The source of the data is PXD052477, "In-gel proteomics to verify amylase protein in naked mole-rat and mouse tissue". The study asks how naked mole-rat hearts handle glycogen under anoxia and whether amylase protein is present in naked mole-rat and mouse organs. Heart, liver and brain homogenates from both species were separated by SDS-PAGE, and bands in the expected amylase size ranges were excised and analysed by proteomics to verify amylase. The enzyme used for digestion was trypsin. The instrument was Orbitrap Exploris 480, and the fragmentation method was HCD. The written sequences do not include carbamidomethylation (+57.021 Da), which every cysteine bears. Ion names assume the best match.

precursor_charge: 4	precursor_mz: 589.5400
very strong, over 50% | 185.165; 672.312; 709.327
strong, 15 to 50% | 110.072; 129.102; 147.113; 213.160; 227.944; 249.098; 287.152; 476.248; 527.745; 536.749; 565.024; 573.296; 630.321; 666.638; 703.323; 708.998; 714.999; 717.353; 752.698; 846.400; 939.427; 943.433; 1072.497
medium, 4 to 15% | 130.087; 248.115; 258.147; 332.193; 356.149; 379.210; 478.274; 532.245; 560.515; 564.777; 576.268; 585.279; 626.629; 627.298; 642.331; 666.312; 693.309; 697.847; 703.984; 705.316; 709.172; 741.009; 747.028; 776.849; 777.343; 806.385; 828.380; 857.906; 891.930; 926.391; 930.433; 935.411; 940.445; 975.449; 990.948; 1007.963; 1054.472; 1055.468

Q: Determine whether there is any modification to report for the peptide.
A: No reportable modification.

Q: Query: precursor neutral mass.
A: Taking the proton mass 1.00728 off the m/z and then multiplying by 4 gives 2354.131 Da.

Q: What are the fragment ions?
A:
- 147.11: y1
- 332.19: y3
- 476.25: y5
- 573.30: y6
- 287.15: y6(2+)
- 630.32: y7
- 717.35: y8
- 846.40: y9
- 975.45: y10
- 1072.50: y11
- 536.75: y11(2+)
- 857.91: y16(2+)
- 939.43: y17(2+)
- 626.63: y17(3+)
- 1007.96: y18(2+)
- 672.31: y18(3+)
- 715.00: y19(3+)
- 752.70: y20(3+)
- 213.16: b2
- 478.27: b4
- 642.33: b10(2+)
- 891.93: b15(2+)
- 940.45: b16(2+)
- 627.30: b16(3+)
- 129.10: y1-H2O
- 130.09: y1-NH3
- 258.15: y2-NH3
- 828.38: y9-H2O
- 1054.47: y11-H2O
- 1055.47: y11-NH3
- 527.75: y11-H2O(2+)
- 930.43: y17-H2O(2+)
- 185.17: a2
- 585.28: precursor-NH3(4+)
- 356.15: internal PEE
- 379.21: internal LQH
- 110.07: H immonium

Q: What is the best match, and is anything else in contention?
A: VLQHYQDRDKPEESGPGSGQK
Conf.: 0.99

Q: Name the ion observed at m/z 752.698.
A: The peak at m/z 752.698 is the ion y20(3+), which here means the last 20 residues (LQHYQDRDKPEESGPGSGQK), charge 3+.

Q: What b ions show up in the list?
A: b2, b4, b10, b15 and b16.

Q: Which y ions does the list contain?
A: y1, y3, y5, y6, y7, y8, y9, y10, y11, y16, y17, y18, y19 and y20.